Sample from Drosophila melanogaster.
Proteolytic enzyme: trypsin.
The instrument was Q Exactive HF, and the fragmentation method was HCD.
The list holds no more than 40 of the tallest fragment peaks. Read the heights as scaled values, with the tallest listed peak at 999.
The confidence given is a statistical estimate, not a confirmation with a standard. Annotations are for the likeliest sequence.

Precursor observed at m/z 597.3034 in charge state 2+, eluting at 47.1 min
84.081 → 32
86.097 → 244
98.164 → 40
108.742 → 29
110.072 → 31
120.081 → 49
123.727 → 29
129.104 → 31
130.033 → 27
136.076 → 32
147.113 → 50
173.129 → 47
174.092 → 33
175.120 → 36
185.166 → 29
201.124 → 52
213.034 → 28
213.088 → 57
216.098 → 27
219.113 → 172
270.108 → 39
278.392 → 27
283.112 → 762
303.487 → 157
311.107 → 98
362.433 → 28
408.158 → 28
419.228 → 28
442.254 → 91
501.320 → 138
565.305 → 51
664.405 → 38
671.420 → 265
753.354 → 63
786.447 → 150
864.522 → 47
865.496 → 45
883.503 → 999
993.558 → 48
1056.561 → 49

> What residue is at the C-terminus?
Arginine [R].

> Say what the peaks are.
mz,ion
175.120,y1 +R
501.320,y5
671.420,y7 +GL
786.447,y8 +D
883.503,y9 +P
442.254,y9²⁺
311.107,b2 +M[Oxidation]Y
408.158,b3 +P
865.496,y9-H2O
283.112,a2
565.305,p-CH4SO²⁺
213.088,internal PD
270.108,internal PDG
86.097,imm L/I
136.076,imm Y

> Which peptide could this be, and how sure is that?
1) M[Oxidation]YPDGLAALAR (prob. 99%)